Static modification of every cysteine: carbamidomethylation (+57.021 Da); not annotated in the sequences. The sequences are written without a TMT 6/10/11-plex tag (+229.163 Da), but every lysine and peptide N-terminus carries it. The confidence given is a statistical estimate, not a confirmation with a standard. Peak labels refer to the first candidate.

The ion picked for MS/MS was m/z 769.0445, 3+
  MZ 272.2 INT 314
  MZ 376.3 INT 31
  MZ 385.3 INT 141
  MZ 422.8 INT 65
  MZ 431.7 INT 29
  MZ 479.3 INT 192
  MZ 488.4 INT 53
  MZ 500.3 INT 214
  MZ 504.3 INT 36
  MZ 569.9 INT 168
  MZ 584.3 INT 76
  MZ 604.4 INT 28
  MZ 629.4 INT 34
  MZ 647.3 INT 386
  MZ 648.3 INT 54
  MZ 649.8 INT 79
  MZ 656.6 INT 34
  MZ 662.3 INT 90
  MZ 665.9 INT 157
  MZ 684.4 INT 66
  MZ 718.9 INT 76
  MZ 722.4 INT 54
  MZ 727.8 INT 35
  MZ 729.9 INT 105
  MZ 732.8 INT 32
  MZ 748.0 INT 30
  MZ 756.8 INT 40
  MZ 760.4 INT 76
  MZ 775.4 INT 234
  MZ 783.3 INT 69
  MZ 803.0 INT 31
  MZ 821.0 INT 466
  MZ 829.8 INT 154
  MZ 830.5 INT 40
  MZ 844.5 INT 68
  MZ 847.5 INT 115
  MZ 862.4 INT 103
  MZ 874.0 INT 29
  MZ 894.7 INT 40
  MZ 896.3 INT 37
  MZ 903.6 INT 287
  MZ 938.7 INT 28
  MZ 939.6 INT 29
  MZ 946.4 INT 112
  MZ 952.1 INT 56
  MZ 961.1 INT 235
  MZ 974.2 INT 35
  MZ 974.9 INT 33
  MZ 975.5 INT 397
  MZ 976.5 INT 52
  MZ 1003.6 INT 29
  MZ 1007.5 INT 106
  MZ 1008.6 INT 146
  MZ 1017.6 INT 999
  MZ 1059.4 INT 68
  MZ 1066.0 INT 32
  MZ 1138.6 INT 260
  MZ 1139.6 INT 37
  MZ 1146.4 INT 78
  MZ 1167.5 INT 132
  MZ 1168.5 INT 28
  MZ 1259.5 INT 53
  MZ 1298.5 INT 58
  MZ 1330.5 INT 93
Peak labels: 272.2 y2; 385.3 y3; 500.3 y4; 647.3 y5; 760.4 y6; 847.5 y7; 1007.5 y8; 504.3 y8++; 1167.5 y9; 584.3 y9++; 1330.5 y10; 665.9 y10++; 722.4 y11++; 662.3 b5; 775.4 b6; 862.4 b7; 975.5 b8; 1138.6 b9; 569.9 b9++; 1298.5 b10; 649.8 b10++; 729.9 b11++; 829.8 b13++; 903.6 b14++; 961.1 b15++; 1017.6 b16++; 1066.0 b17++; 629.4 y5-H2O; 844.5 b7-H2O; 821.0 b13-H2O++; 1008.6 b16-H2O++; 376.3 a2; 648.3 y5 iso1; 976.5 b8 iso1; 1139.6 b9 iso1; 1168.5 y9 iso1
Putative peptide: SSSGNISLYCCSIFDLPR
Conf.: 0.99
Share of listed intensity explained: 81%
Bonds covered: 13 of 17
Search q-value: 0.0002
Source protein: Thiopurine S-methyltransferase (TPMT, P51580)
Protein positions: 123-140
Neutral mass: 2304.112 Da
Stretches of unproven order: S1-N5

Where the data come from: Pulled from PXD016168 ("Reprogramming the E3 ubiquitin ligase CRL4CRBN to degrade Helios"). The sample originates from Homo sapiens. Recorded for this sample: run type: fraction series; strain: Jurkat; material: cells; health: T-cell acute lymphoblastic leukemia cell line; time: 4 hours; tmt channels: vehicle (DMSO) x3, ALV1 1 µM, ALV2 1 µM; fraction: 4. The peptides result from digestion with trypsin. Run on Orbitrap Fusion Lumos, fragmented with CID. Fragment m/z values are accurate only to about 0.5.